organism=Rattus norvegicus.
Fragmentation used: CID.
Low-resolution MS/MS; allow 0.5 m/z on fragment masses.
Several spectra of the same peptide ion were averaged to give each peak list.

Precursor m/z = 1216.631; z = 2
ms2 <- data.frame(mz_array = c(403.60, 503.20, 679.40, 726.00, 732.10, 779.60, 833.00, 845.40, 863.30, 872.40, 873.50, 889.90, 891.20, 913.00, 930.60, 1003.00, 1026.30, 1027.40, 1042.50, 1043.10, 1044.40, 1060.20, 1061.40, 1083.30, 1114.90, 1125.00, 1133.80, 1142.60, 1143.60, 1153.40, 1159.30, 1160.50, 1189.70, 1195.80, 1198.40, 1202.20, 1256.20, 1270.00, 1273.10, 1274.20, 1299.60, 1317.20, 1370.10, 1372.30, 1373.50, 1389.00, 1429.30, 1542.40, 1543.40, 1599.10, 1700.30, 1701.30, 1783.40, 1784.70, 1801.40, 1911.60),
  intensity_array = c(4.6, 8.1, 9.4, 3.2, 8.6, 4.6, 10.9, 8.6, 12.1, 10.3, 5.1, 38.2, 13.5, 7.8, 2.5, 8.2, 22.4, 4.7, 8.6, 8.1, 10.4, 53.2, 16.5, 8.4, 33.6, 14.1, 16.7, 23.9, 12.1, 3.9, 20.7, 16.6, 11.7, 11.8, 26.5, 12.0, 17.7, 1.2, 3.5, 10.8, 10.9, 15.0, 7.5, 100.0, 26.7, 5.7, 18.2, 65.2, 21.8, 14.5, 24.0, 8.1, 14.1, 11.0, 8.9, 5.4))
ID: Q[Gln->pyro-Glu]IVEILTTYASAVGIGTTQVQQE
Certainty: 99%
Runners-up: n/a
Calculated monoisotopic mass: 2431.2482 Da; Bonds covered: 9 of 22
Assigned peaks: 1372.30 = b13, 1542.40 = b15, 1060.20 = y10, 1373.50 = b13 isotope, 1026.30 = b9-H2O, 1543.40 = b15 isotope, 1159.30 = y11, 1429.30 = b14, 1256.20 = b12-NH3, 1160.50 = y11 isotope, 1317.20 = y13, 863.30 = b8-H2O, 1202.20 = b11, 1784.70 = b18-NH3, 833.00 = y7, 1044.40 = b9, 732.10 = y6, 1043.10 = y10-NH3, 1911.60 = b19-H2O, 1027.40 = b9-H2O isotope